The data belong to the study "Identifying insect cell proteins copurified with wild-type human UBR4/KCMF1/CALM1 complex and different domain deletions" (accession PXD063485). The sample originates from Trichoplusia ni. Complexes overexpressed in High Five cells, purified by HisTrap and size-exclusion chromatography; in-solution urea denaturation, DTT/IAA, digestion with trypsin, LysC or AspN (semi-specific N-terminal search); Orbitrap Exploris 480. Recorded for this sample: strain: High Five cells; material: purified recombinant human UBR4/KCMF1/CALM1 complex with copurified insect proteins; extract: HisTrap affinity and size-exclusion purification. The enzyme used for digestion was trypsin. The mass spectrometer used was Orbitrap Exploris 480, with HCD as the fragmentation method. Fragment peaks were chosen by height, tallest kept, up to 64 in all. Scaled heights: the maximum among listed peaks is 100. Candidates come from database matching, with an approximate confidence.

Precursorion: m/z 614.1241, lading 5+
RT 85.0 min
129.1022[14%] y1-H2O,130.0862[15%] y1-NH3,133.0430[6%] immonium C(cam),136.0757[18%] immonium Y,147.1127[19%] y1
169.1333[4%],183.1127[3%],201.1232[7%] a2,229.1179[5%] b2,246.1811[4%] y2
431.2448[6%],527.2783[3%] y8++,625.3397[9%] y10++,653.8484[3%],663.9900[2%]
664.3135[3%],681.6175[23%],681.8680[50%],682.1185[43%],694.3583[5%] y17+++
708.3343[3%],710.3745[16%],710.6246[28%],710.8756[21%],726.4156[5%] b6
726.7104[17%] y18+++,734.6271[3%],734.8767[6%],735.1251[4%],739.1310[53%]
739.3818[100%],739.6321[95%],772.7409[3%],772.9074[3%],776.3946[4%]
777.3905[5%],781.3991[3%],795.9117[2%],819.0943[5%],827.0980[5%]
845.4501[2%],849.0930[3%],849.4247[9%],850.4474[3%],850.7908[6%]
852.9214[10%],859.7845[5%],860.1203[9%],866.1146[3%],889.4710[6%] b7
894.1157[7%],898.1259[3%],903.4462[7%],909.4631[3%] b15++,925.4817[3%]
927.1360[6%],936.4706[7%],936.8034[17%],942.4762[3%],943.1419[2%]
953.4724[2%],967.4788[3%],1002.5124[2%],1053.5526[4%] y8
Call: IDDIRLYPTIRDVSC(+57.02)PVQSRIC(+57.02)YVK
ID confidence: fairly high, 90%
Mods: carbamidomethylation on C15 and carbamidomethylation on C22
Formula: C134H220N38O40S2
Theoretical neutral mass: 3065.5790 Da
Error: +1.7 ppm
Bond coverage: 8 of 24
Protein's organism: Trichoplusia ni